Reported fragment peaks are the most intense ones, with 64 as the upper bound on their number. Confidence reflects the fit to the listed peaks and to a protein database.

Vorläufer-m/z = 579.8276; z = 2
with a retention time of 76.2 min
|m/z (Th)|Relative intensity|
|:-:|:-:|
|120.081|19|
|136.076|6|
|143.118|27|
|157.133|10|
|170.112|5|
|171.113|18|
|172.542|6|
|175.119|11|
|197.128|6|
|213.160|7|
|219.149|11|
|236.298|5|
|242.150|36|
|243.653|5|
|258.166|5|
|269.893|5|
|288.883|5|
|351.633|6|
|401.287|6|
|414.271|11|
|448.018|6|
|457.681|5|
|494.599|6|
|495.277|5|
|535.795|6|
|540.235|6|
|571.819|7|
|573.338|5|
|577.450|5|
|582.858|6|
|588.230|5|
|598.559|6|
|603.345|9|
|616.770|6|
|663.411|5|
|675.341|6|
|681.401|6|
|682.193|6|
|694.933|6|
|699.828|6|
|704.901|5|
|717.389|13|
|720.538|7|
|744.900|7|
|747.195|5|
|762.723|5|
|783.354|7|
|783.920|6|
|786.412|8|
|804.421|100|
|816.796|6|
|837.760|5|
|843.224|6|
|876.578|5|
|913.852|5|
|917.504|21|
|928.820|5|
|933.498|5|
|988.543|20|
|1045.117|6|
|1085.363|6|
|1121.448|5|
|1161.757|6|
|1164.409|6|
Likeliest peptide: GLAISNSDLIR (prob. 99%)
Modifications: none; Elemental formula: C49H87N15O17; Calculated monoisotopic mass: 1157.6404 Da; Precursor mass error: +0.2 ppm; Intensity explained: 44%; Bond coverage: 7 of 10; Observed mass: 1157.641 Da
Labelled peaks: 804.42 [y7], 242.15 [b3], 143.12 [a2], 917.50 [y8], 988.54 [y9], 171.11 [b2], 717.39 [y6], 175.12 [y1], 603.35 [y5], 786.41 [y7-H2O], 401.29 [y3]

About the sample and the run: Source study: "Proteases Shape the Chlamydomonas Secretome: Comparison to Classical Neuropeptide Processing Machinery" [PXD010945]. Biological source: Chlamydomonas reinhardtii. Sample conditions: material: soluble secretome of mating gametes; extract: SDS-PAGE gel slice, tryptic digest. Protease: trypsin. MS/MS acquired on Orbitrap Fusion.